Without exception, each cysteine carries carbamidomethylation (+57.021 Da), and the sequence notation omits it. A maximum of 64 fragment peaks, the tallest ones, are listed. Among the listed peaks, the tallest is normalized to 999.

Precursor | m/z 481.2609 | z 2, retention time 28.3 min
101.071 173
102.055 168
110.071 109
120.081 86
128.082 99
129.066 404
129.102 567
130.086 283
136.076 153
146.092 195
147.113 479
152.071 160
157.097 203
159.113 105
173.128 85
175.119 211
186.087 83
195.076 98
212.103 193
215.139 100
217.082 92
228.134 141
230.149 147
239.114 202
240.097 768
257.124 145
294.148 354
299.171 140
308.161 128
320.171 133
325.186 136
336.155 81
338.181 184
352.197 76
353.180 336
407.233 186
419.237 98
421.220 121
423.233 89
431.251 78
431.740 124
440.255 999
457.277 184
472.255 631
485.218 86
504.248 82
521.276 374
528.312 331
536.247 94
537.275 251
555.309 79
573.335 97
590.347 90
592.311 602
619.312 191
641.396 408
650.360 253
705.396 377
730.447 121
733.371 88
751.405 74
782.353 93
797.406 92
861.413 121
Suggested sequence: QQLANLM[+15.9949]K [0.99]
Mods: oxidation on M7; Mass error: +1.0 ppm; Explained intensity: 58%; Organism: Marchantia polymorpha; Neutral mass: 960.507 Da; Order not fixed by the main ion series: none
Fragment matches:
101.071 173 a1
102.055 168 unassigned
110.071 109 unassigned
120.081 86 unassigned
128.082 99 unassigned
129.066 404 unassigned
129.102 567 y1-H2O
130.086 283 y1-NH3
136.076 153 unassigned
146.092 195 unassigned
147.113 479 y1
152.071 160 unassigned
157.097 203 unassigned
159.113 105 unassigned
173.128 85 unassigned
175.119 211 unassigned
186.087 83 internal AN
195.076 98 unassigned
212.103 193 unassigned
215.139 100 unassigned
217.082 92 unassigned
228.134 141 internal NL
230.149 147 y2-CH4SO
239.114 202 b2-H2O
240.097 768 b2-NH3
257.124 145 b2
294.148 354 y2
299.171 140 internal LAN
308.161 128 unassigned
320.171 133 unassigned
325.186 136 unassigned
336.155 81 unassigned
338.181 184 unassigned
352.197 76 b3-H2O
353.180 336 b3-NH3
407.233 186 y3
419.237 98 unassigned
421.220 121 unassigned
423.233 89 b4-H2O
431.251 78 unassigned
431.740 124 unassigned
440.255 999 unassigned
457.277 184 y4-CH4SO
472.255 631 precursor-H2O++
485.218 86 unassigned
504.248 82 y4-NH3
521.276 374 y4
528.312 331 y5-CH4SO
536.247 94 unassigned
537.275 251 b5-H2O
555.309 79 unassigned
573.335 97 unassigned
590.347 90 unassigned
592.311 602 y5
619.312 191 unassigned
641.396 408 y6-CH4SO
650.360 253 b6-H2O
705.396 377 y6
730.447 121 unassigned
733.371 88 unassigned
751.405 74 b7-CH4SO
782.353 93 unassigned
797.406 92 unassigned
861.413 121 unassigned

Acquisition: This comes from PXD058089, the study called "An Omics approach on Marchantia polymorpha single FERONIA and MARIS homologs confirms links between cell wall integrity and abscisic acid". The biological material was derived from Marchantia polymorpha. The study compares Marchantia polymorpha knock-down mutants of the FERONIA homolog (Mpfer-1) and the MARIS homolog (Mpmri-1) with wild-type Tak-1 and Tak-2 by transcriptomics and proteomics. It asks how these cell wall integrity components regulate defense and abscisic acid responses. The sample: run type: fraction series; material: thallus with rhizoids; pooled conditions: Tak-1, Tak-2, Mpfer-1, Mpmri-1; extract: strong cation exchange fractionation; fraction: SCX fraction 5. Protease for the digest: trypsin. Instrument: Q Exactive Plus (fragmentation by HCD).